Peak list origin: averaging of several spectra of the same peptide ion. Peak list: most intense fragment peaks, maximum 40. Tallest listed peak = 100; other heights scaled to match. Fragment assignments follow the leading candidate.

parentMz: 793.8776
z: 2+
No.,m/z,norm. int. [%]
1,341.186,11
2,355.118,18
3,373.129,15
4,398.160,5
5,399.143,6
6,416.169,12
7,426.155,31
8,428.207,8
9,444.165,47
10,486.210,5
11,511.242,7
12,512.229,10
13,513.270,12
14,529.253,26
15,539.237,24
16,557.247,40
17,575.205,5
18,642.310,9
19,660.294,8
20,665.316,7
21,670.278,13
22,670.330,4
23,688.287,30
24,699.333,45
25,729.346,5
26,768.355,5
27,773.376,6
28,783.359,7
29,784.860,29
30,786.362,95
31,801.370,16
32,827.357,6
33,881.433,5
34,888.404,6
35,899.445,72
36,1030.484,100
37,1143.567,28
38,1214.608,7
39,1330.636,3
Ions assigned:
| m/z | ion |
|---|---|
| 1030.484 | y10+ |
| 786.362 | y8+ |
| 899.445 | y9+ |
| 444.165 | b5+ |
| 699.333 | y7+ |
| 557.247 | b6+ |
| 426.155 | b5-H2O+ |
| 688.287 | b7+ |
| 784.860 | prec-H2O++ |
| 1143.567 | y11+ |
| 529.253 | a6+ |
| 539.237 | b6-H2O+ |
| 355.118 | b4-H2O+ |
| 801.370 | b8+ |
| 373.129 | b4+ |
| 670.278 | b7-H2O+ |
| 513.270 | y5+ |
| 416.169 | a5+ |
| 341.186 | y3+ |
| 642.310 | y6+ |
| 660.294 | a7+ |
| 665.316 | y13++ |
| 1214.608 | y12+ |
| 783.359 | b8-H2O+ |
| 773.376 | a8+ |
| 888.404 | b9+ |
| 729.346 | y15++ |
| 881.433 | y9-H2O+ |
| 768.355 | y8-H2O+ |
Proposed peptides:
1. EGADAIMLSGETAHGK: very high, 99%
Molecular formula: C65H107N19O25S
Calculated mass: 1585.7406 Da
Matched intensity: 92%

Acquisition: Organism(s): Zea mays. Fragmentation was carried out by CID.